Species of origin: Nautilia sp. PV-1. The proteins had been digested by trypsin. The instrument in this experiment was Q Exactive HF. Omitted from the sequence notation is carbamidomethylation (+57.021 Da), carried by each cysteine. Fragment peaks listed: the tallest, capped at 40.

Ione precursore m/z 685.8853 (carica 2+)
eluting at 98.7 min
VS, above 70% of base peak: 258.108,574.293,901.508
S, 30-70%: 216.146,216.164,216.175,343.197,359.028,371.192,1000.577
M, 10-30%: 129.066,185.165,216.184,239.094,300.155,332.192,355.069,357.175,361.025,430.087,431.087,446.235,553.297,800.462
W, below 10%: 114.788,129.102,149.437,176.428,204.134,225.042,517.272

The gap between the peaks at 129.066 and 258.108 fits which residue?
The gap is 129.042, which matches glutamate (E), residue mass 129.043.

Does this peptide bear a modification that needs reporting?
Modifications to report: none.

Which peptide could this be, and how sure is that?
* AGEIVTIIGANGAGK, almost certain

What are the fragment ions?
129.066	b2
129.102	y1-H2O
204.134	y2
258.108	b3
300.155	internal-GEI
332.192	y4
343.197	a4
371.192	b4
446.235	y5
517.272	y6
553.297	b6-H2O
574.293	y7
800.462	y9
901.508	y10
1000.577	y11